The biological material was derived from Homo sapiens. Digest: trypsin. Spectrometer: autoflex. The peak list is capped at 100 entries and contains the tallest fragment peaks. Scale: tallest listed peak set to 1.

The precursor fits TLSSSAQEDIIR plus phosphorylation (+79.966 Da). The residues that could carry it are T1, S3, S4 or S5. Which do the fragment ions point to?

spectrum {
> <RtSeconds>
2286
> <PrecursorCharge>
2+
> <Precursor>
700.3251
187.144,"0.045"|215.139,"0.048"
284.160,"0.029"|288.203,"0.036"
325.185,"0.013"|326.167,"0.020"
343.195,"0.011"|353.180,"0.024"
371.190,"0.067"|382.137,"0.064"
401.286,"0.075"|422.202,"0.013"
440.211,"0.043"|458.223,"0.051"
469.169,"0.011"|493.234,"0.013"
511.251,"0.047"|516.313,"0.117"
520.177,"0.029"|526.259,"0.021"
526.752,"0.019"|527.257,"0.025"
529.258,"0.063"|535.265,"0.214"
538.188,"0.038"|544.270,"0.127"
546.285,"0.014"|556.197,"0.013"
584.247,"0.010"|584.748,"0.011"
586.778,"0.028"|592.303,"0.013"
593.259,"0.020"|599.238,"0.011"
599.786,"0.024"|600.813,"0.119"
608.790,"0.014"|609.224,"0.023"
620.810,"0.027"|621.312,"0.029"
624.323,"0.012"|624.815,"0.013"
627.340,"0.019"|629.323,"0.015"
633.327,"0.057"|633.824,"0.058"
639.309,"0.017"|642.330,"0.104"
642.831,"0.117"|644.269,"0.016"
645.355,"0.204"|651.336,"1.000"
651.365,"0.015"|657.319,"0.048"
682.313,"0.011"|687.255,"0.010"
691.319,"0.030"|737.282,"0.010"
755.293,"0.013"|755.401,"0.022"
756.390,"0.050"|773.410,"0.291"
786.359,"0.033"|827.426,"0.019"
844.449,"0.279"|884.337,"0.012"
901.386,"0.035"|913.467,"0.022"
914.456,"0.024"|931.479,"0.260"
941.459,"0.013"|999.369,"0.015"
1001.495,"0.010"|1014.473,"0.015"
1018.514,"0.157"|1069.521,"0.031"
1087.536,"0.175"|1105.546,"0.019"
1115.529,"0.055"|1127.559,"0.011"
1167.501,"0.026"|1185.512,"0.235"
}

Site assignment: S3 (TLS(ph)SSAQEDIIR). b(3) at 382.137 and y(9) at 1018.514: consistent with S3, not with S4. It is S3, and not T1, that fits b(2) at 215.139, y(10)++ at 593.259 and y(10) at 1185.512. The ion evidence from b(3) at 382.137, y(8) at 931.479 and y(9) at 1018.514 matches a modified S3 and not a modification on S5.

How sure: 99%
Peak assignments: prec-H3PO4++ (651.336), y(6) (773.410), y(7) (844.449), y(8) (931.479), y(10) (1185.512), y(5) (645.355), y(10)-H3PO4 (1087.536), y(9) (1018.514), y(10)-H3PO4++ (544.270), y(11)-H3PO4++ (600.813), y(4) (516.313), y(3) (401.286), b(4)-H3PO4 (371.190), b(3) (382.137), b(6)-H3PO4 (529.258), b(5)-H3PO4 (458.223), y(6)-NH3 (756.390), b(7)-H3PO4 (657.319), b(2) (215.139), a(2) (187.144), b(5)-H2O (538.188), y(2) (288.203), b(9)-H3PO4 (901.386), b(8)-H3PO4 (786.359), prec-H2O++ (691.319), b(3)-H3PO4 (284.160), y(10)-H2O (1167.501), y(8)-NH3 (914.456), b(6)-H2O (609.224), y(6)-H2O (755.401), y(8)-H2O (913.467), y(10)++ (593.259), y(5)-H2O (627.340), y(7)-NH3 (827.426), b(10)-H3PO4 (1014.473), b(9) (999.369), b(5) (556.197), b(7) (755.293), b(8) (884.337), b(11)-H3PO4 (1127.559), y(10)-NH3++ (584.748), b(4) (469.169), b(7)-H2O (737.282), y(9)-NH3 (1001.495)